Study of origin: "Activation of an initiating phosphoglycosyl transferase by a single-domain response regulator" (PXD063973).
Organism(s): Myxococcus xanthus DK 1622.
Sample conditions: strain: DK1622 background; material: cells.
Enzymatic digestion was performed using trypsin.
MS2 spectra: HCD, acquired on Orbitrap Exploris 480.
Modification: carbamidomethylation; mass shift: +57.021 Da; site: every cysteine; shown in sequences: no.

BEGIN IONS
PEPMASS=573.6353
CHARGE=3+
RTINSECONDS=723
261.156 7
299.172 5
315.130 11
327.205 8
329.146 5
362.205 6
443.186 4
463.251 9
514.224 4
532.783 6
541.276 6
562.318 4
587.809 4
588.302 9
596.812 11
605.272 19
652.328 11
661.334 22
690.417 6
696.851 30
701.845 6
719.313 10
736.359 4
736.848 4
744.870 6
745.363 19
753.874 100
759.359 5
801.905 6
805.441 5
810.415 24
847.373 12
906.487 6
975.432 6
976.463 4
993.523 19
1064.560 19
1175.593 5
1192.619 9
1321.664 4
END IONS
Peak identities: y2 261.156 | NAE internal 315.130 | b3 327.205 | AEQ internal 329.146 | y3 362.205 | NAEQ internal 443.186 | y4 463.251 | y10++ 532.783 | y5 562.318 | y11-H2O++ 587.809 | y11-NH3++ 588.302 | y11++ 596.812 | y12-H2O++ 652.328 | y12++ 661.334 | y6 690.417 | y13++ 696.851 | y14-H2O++ 744.870 | y14-NH3++ 745.363 | y14++ 753.874 | y15-NH3++ 801.905 | y7 805.441 | y15++ 810.415 | y8 906.487 | y9 993.523 | y10 1064.560 | y11-NH3 1175.593 | y11 1192.619 | y12 1321.664
Putative peptide: VLNAEQASTDKVTTNK
Confidence: very strong, 99%
Formula: C71H123N21O28
Theoretical neutral mass: 1717.8846 Da
Cleavages seen: 14 of 15
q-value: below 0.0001
Protein's organism: Myxococcus xanthus
Neutral mass: 1717.884 Da
Stretches of unproven order: N15-K16
Likely co-fragmented peptide: GLGAGANPEM[+15.9949]GR [z=2] - b4 299.172 | b7 541.276 | y5 605.272 | y6 719.313 | y8 847.373 | y10 975.432